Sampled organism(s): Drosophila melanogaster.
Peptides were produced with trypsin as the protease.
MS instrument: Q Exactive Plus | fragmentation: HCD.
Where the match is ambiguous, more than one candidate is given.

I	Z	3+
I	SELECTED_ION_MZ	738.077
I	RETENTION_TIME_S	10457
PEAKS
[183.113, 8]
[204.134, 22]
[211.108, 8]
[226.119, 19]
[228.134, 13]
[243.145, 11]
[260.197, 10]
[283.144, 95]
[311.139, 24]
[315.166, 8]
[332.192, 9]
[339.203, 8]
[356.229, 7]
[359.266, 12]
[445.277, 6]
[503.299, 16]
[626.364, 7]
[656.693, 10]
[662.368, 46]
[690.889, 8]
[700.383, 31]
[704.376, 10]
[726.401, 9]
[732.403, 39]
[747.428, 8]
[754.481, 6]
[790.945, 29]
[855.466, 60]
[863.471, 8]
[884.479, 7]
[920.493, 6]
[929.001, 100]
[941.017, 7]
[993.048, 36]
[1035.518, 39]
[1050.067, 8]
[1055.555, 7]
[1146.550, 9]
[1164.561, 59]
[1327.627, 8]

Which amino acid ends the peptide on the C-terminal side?
K, lysine.

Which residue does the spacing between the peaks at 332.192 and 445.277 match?
The difference is 113.085, which corresponds to leucine or isoleucine (L/I), residue mass 113.084.

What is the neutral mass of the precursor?
2211.209 Da, obtained as 3 × (m/z − 1.00728).

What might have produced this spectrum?
  LNKFESLELC(+125.05)RPVLLQGK: almost certain

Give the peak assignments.
929.001 y15++ | 855.466 y14++ | 662.368 y16+++ | 732.403 prec-NH3+++ | 993.048 y16++ | 700.383 y17+++ | 790.945 y13++ | 204.134 y2 | 503.299 b4 | 228.134 b2 | 243.145 b4-H2O++ | 332.192 y3 | 690.889 y11++ | 315.166 y3-NH3 | 747.428 y12++ | 1050.067 y17++ | 339.203 b3-NH3 | 211.108 b2-NH3 | 941.017 b15++ | 626.364 y10++ | 356.229 b3 | 884.479 b14++ | 920.493 y15-NH3++ | 445.277 y4 | 754.481 y7